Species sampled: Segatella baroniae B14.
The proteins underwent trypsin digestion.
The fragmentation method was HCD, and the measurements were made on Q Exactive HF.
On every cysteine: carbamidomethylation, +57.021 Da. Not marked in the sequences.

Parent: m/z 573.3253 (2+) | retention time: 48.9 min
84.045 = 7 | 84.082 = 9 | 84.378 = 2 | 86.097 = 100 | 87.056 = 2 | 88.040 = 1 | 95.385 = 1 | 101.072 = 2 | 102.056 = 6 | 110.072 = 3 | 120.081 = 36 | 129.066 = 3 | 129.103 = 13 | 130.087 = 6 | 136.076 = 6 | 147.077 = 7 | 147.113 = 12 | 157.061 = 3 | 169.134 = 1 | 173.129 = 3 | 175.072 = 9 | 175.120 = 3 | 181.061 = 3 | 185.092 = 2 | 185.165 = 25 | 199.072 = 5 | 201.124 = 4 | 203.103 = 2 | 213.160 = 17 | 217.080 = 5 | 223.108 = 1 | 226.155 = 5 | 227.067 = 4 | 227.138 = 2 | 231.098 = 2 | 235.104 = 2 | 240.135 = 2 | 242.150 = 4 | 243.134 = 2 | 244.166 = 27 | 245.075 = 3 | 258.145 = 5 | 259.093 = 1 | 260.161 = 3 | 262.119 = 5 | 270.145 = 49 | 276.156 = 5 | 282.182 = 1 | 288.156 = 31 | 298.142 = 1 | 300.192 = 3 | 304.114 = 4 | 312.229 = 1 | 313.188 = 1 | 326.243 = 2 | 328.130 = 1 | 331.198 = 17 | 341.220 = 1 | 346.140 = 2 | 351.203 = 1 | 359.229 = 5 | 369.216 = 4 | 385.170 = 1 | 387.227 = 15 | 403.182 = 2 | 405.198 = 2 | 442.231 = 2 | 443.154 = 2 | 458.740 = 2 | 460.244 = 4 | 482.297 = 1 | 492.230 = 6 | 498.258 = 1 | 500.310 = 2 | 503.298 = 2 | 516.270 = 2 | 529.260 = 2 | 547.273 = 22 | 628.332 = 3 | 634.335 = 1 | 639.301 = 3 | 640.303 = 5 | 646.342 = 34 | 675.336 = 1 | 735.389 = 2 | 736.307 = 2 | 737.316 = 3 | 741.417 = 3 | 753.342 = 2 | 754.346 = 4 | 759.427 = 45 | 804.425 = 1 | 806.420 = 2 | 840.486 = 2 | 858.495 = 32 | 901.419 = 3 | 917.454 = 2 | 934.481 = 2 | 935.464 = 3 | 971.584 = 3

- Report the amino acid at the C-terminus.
  Lysine, K.

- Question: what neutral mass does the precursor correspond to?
  The m/z less the proton mass (1.00728), all multiplied by 2, is 1144.636 Da.

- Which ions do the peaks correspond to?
  84.045 [immonium E-H2O], 84.082 [immonium K-NH3], 86.097 [immonium L/I], 102.056 [immonium E], 129.103 [y1-H2O], 130.087 [y1-NH3], 147.077 [a2], 147.113 [y1], 157.061 [b2-H2O], 173.129 [int(SI-CO)], 175.072 [b2], 185.092 [int(SP)], 185.165 [int(IV-CO)], 201.124 [int(SI)], 213.160 [int(IV)], 226.155 [y2-H2O], 227.138 [y2-NH3], 244.166 [y2], 260.161 [a3], 270.145 [b3-H2O], 282.182 [int(SIV-H2O)], 288.156 [b3], 300.192 [int(SIV)], 304.114 [int(SES)], 312.229 [int(VIV)], 313.188 [y3-H2O], 326.243 [int(IVI)], 331.198 [y3], 359.229 [a4], 369.216 [b4-H2O], 387.227 [b4], 403.182 [int(VSES)], 442.231 [y4-H2O], 460.244 [y4], 482.297 [b5-H2O], 500.310 [b5], 529.260 [y5-H2O], 547.273 [y5], 628.332 [y6-H2O], 646.342 [y6], 741.417 [y7-H2O], 759.427 [y7], 840.486 [y8-H2O], 858.495 [y8], 971.584 [y9]

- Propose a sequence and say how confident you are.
  SSIVIVSESPK - high, 99%
Likely also present: EDFNFSEEK (2+), giving 276.156 [y2], 405.198 [y3], 492.230 [y4], 639.301 [y5], 753.342 [y6]